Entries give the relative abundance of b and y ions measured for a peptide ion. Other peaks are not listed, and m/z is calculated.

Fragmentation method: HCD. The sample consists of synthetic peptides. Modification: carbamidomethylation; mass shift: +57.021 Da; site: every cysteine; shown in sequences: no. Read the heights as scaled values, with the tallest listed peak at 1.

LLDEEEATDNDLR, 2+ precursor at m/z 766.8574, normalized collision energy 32
<pre>
1) Peak: 175.119 / 0.180 y1
2) Peak: 227.175 / 0.290 b2
3) Peak: 288.203 / 0.780 y2
4) Peak: 342.202 / 0.290 b3
5) Peak: 403.230 / 0.050 y3
6) Peak: 471.245 / 0.060 b4
7) Peak: 517.273 / 0.360 y4
8) Peak: 600.288 / 0.040 b5
9) Peak: 632.300 / 0.250 y5
10) Peak: 733.348 / 0.500 y6
11) Peak: 804.385 / 0.730 y7
12) Peak: 933.427 / 0.660 y8
13) Peak: 1062.470 / 0.460 y9
14) Peak: 1130.485 / 0.040 b10
15) Peak: 1191.512 / 0.320 y10
16) Peak: 1306.539 / 1.000 y11
17) Peak: 1419.623 / 0.100 y12
</pre>

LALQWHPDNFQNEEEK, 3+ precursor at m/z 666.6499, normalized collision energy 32
<pre>
1) Peak: 147.113 / 0.140 y1
2) Peak: 185.128 / 0.710 b2
3) Peak: 276.155 / 0.180 y2
4) Peak: 298.213 / 0.070 b3
5) Peak: 405.198 / 0.090 y3
6) Peak: 534.241 / 0.050 y4
7) Peak: 625.270 / 0.090 y10^2
8) Peak: 648.284 / 0.230 y5
9) Peak: 693.800 / 0.230 y11^2
10) Peak: 749.409 / 0.020 b6
11) Peak: 776.342 / 0.090 y6
12) Peak: 786.839 / 0.160 y12^2
13) Peak: 850.869 / 0.080 y13^2
14) Peak: 907.411 / 0.550 y14^2
15) Peak: 923.411 / 0.070 y7
16) Peak: 942.929 / 0.340 y15^2
17) Peak: 1037.453 / 0.150 y8
18) Peak: 1152.480 / 0.080 y9
19) Peak: 1249.533 / 1.000 y10
20) Peak: 1386.592 / 0.110 y11
21) Peak: 1572.671 / 0.040 y12
</pre>

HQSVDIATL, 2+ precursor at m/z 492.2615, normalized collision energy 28
<pre>
1) Peak: 132.102 / 0.260 y1
2) Peak: 233.150 / 0.760 y2
3) Peak: 266.125 / 0.200 b2
4) Peak: 284.130 / 0.010 b5^2
5) Peak: 304.187 / 0.030 y3
6) Peak: 340.672 / 0.060 b6^2
7) Peak: 376.190 / 0.110 b7^2
8) Peak: 426.714 / 0.150 b8^2
9) Peak: 452.225 / 0.050 b4
10) Peak: 567.252 / 0.580 b5
11) Peak: 680.336 / 0.780 b6
12) Peak: 751.373 / 1.000 b7
13) Peak: 852.421 / 0.180 b8
</pre>